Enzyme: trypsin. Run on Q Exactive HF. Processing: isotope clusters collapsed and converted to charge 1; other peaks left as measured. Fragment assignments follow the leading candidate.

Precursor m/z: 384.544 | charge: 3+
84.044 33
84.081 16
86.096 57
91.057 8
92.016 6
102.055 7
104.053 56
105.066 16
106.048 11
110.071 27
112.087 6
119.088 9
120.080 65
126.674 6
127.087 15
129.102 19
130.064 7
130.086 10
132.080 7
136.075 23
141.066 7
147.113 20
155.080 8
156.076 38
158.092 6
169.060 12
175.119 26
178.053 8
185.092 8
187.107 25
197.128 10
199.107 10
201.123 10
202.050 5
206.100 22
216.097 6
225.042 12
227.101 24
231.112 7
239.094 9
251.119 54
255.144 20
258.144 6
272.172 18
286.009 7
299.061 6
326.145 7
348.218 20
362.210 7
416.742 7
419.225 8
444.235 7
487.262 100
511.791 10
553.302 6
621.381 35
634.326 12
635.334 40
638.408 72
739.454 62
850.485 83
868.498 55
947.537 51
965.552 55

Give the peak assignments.
175.119 (y1+) | 272.172 (y2+) | 638.408 (y5+) | 739.454 (y6+) | 868.498 (y7+) | 965.552 (y8+) | 511.791 (y9++) | 158.092 (y1-NH3+) | 255.144 (y2-NH3+) | 621.381 (y5-NH3+) | 850.485 (y7-H2O+) | 947.537 (y8-H2O+) | 169.060 (b2-H2O+) | 102.055 (a1+) | 127.087 (int. GP-CO) | 155.080 (int. GP) | 199.107 (int. TP) | 227.101 (int. PE) | 84.044 (immonium E-H2O) | 86.096 (immonium L/I) | 112.087 (immonium R-NH3)

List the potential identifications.
EGPETPLRPR
ID confidence: secure, 99%

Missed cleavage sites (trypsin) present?
Zero missed sites.

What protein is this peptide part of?
GAS2-like protein 1 (Gas2l1, Q8JZP9), residues 330 to 339.

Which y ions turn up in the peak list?
y1, y2, y5, y6, y7, y8 and y9.

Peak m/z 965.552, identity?
Peak at m/z 965.552, assigned y8+: the last 8 residues (PETPLRPR), charge 1+.